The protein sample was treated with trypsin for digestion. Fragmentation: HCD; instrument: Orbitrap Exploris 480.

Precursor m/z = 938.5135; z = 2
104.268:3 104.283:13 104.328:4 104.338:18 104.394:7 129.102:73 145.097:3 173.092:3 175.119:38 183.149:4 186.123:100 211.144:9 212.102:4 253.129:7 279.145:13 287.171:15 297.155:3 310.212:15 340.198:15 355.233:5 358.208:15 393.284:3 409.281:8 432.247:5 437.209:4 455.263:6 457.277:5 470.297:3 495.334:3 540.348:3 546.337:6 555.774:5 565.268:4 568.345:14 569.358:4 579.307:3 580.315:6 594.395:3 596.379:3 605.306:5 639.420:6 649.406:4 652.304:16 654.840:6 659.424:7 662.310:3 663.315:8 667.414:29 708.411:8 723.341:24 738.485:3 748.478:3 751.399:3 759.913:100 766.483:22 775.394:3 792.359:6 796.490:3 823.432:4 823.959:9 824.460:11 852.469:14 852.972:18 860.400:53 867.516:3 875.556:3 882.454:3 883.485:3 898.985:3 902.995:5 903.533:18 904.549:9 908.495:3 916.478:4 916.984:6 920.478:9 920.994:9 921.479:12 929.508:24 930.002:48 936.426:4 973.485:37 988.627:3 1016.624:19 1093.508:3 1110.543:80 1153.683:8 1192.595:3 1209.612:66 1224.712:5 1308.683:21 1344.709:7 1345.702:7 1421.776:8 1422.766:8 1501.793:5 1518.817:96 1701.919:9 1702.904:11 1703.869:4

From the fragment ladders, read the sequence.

The neutral mass is 1875.012 Da for the 2+ precursor at m/z 938.5135.

In the y series, reading runs from the C-terminus and begins at water plus a proton (19.018):
y1 175.119: +156.101 = R
y3 437.209: +262.090 = possibly D + F, or M + M
y4 565.268: +128.059 = Q
y5 652.304: +87.036 = S
y6 723.341: +71.037 = A
y7 860.400: +137.059 = H
y8 973.485: +113.085 = L/I
y9 1110.543: +137.058 = H
y10 1209.612: +99.069 = V
y11 1308.683: +99.071 = V
y12 1421.776: +113.093 = L/I
y13 1518.817: +97.041 = P
The gap from the last y ion to the whole peptide (MH+) is 357.20, which corresponds to an open gap

Here is the b series, read from the N-terminus and starting from a proton (1.007):
b2 173.092: +172.085 = possibly A + T
b4 358.208: +185.116 = possibly G + K
b5 455.263: +97.055 = P
b6 568.345: +113.082 = L/I
b7 667.414: +99.069 = V
b8 766.483: +99.069 = V
b9 903.533: +137.050 = H
b10 1016.624: +113.091 = L/I
b11 1153.683: +137.059 = H
b12 1224.712: +71.029 = A

The steps fix <172.085><185.116>PLVVHLHASQ<262.090>R, where a mass stands for residues that they leave open. L stands for leucine or isoleucine, which have the same mass.

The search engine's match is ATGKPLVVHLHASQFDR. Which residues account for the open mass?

AT weighs 172.085, for the gap of 172.085.
GK weighs 185.116, for the gap of 185.116.
FD weighs 262.095, for the gap of 262.090.
Its calculated mass is 1875.012 Da, and the precursor gives 1875.012.

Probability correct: 99%
Explained peaks: 145.097 a2+, 173.092 b2+, 175.119 y1+, 183.149 int PL-CO, 186.123 int GK, 211.144 int PL, 212.102 b3-H2O+, 287.171 int TGK, 310.212 int PLV, 340.198 b4-H2O+, 358.208 b4+, 409.281 int PLVV, 437.209 y3+, 455.263 b5+, 540.348 a6+, 546.337 int PLVVH, 555.774 y9++, 565.268 y4+, 568.345 b6+, 605.306 y10++, 639.420 a7+, 649.406 b7-H2O+, 652.304 y5+, 654.840 y11++, 659.424 int PLVVHL, 667.414 b7+, 723.341 y6+, 738.485 a8+, 748.478 b8-H2O+, 751.399 y13-NH3++, 759.913 y13++, 766.483 b8+, 823.959 y14++, 824.460 y14++ isotope, 852.469 y15++, 852.972 y15++ isotope, 860.400 y7+, 902.995 y16++, 903.533 b9+, 929.508 p-H2O++, 930.002 p-NH3++, 973.485 y8+, 988.627 a10+, 1016.624 b10+, 1093.508 y9-NH3+, 1110.543 y9+, 1153.683 b11+, 1192.595 y10-NH3+, 1209.612 y10+, 1224.712 b12+, 1308.683 y11+, 1421.776 y12+, 1501.793 y13-NH3+, 1518.817 y13+, 1701.919 b16+